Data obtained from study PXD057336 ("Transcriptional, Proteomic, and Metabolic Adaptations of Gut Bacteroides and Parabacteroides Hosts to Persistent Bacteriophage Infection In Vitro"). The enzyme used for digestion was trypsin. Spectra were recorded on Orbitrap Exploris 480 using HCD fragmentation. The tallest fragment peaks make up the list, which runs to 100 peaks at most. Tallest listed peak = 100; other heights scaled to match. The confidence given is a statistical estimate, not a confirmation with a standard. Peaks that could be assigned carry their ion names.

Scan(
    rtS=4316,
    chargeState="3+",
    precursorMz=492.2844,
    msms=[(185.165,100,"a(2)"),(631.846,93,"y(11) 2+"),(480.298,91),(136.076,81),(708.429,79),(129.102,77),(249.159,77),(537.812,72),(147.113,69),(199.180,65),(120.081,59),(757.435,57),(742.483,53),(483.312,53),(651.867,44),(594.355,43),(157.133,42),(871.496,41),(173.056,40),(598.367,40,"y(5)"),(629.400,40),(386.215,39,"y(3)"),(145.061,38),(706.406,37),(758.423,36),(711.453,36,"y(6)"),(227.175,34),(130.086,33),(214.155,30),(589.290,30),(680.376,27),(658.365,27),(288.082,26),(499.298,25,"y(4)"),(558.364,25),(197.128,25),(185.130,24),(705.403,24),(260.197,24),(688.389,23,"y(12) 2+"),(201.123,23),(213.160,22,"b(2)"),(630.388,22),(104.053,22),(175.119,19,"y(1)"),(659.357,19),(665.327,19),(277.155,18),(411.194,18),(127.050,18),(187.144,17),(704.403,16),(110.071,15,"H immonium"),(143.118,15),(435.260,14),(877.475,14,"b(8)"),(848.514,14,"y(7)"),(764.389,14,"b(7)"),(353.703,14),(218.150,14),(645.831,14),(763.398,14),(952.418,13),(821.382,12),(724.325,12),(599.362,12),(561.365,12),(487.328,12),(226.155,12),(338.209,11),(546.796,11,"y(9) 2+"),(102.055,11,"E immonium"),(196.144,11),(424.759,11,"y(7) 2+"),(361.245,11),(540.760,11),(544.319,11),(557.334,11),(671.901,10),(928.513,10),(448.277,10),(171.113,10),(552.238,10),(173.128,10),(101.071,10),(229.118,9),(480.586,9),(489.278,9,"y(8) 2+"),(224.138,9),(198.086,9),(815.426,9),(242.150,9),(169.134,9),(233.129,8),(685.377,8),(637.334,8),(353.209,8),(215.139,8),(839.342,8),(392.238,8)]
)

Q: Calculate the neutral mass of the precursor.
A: The value is 1473.831 Da, the product of (m/z − 1.00728) and 3.

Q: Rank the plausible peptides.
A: VIGIDEHLVIPNR, almost certain